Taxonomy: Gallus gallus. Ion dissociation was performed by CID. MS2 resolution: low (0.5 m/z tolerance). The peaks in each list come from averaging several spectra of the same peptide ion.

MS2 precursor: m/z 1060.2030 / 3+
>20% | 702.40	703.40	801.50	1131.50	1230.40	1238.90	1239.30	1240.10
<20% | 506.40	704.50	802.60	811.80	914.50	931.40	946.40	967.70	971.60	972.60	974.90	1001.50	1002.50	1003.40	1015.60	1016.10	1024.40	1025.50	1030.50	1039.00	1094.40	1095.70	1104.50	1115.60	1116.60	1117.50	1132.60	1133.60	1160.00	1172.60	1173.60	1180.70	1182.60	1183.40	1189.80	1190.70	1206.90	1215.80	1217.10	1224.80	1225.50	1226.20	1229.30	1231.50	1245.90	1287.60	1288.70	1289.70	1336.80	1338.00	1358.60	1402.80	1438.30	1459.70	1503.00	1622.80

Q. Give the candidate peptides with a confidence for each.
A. IM(+15.99)KGEADAVALDGGLVYTAGVC(+57.02)GLVPVMAER
Match confidence: confident, 99%

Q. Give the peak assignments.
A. 506.40 [y4], 702.40 [y6], 801.50 [y7], 971.60 [y9], 1131.50 [y10], 1622.80 [y15], 811.80 [y15²⁺], 931.40 [b9], 1002.50 [b10], 1115.60 [b11], 1024.40 [b21²⁺], 1104.50 [b22²⁺], 1189.80 [b24²⁺], 1239.30 [b25²⁺], 1402.80 [b28²⁺], 1438.30 [b29²⁺], 1503.00 [b30²⁺], 974.90 [y19²⁺ or b20²⁺], 1230.40 [y11 or b12], 1287.60 [y12 or b13], 703.40 [y6 M+1], 802.60 [y7 M+1], 972.60 [y9 M+1], 1003.40 [b10 M+1], 1116.60 [b11 M+1], 1132.60 [y10 M+1]

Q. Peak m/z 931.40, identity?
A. At m/z 931.40 the ion is b9, which denotes the first 9 residues (IMKGEADAV), charge 1+.

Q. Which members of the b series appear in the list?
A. b9, b10, b11, b21, b22, b24, b25, b28, b29 and b30.